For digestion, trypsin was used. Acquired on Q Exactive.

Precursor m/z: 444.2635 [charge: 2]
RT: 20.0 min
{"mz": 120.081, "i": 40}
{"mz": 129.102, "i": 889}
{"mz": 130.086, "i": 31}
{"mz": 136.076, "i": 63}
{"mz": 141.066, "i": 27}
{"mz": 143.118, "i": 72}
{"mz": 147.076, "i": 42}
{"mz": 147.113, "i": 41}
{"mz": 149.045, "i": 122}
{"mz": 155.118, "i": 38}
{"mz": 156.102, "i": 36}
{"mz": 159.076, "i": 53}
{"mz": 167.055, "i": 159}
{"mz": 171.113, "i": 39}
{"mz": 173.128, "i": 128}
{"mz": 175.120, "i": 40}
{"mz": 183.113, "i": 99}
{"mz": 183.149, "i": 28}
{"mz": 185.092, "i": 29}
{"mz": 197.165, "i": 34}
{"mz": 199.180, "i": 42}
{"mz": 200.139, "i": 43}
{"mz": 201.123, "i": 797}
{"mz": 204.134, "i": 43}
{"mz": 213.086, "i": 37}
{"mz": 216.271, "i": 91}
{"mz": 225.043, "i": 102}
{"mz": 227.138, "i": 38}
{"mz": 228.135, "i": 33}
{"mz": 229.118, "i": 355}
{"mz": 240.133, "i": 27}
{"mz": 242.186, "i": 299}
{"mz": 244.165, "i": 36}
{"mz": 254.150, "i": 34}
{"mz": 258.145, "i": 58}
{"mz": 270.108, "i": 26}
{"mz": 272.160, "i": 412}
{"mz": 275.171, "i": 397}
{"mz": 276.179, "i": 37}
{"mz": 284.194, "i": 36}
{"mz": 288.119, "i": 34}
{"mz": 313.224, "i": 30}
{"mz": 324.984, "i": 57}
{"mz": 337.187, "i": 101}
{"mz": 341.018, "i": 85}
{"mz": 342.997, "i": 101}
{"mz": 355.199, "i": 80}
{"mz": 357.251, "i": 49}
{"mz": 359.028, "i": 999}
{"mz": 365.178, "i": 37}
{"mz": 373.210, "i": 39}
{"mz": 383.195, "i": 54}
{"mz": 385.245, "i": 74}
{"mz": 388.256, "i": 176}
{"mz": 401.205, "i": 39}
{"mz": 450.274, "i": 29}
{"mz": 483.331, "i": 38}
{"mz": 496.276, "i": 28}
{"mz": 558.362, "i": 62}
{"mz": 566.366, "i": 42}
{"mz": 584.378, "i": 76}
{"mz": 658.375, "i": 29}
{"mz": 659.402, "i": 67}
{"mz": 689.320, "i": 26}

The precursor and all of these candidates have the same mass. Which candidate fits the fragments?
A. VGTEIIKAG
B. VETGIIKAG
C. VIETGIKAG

VETGIIKAG, candidate B. b and y ions matched: 4 for A, 6 for B and 3 for C.

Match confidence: strong, 95%
What each peak is: [(147.076, "y2"), (201.123, "a2"), (229.118, "b2"), (254.150, "int. TGI-H2O"), (258.145, "y3-NH3"), (270.108, "int. ETG-H2O"), (272.160, "int. TGI"), (275.171, "y3"), (284.194, "int. GII"), (288.119, "int. ETG"), (313.224, "int. IKA"), (385.245, "int. TGII"), (388.256, "y4"), (401.205, "int. ETGI"), (558.362, "y6"), (659.402, "y7")]